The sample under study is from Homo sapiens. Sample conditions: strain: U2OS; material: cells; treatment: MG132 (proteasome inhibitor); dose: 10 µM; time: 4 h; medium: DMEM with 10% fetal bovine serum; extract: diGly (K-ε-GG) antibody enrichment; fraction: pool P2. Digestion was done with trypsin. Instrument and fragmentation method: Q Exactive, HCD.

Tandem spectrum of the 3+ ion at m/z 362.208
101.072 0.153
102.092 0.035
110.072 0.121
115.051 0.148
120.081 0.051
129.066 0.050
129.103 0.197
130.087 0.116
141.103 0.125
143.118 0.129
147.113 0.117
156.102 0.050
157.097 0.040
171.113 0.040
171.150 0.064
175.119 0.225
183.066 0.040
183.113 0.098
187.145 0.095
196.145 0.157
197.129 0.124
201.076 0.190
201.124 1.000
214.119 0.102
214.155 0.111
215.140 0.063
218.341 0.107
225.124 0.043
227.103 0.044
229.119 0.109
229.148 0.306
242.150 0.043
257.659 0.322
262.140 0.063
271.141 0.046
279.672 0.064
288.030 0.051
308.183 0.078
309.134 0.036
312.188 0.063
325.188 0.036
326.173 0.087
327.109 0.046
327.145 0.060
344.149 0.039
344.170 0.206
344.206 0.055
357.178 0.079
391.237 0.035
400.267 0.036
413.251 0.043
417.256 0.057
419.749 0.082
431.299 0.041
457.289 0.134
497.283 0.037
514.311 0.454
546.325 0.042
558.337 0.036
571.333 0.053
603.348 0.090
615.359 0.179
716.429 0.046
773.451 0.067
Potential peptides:
- DLQITPK(gg)R | 0.99
Modifications: a diglycine remnant of ubiquitin on K7
Elemental formula: C46H81N15O15
Calculated mass: 1083.6037 Da
Explained intensity: 39%
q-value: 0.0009
Protein match: Dual serine/threonine and tyrosine protein kinase (DSTYK, Q6XUX3)
Protein's organism: Homo sapiens
Order not shown by the fragments: D1-L2
Labelled peaks:
101.072  immonium Q
175.119  y(1)
201.124  a(2)
229.119  b(2)
257.659  y(3)(2+)
308.183  y(4)(2+)
357.178  b(3)
417.256  y(2)
419.749  y(6)-18(2+)
497.283  y(3)-17
514.311  y(3)
615.359  y(4)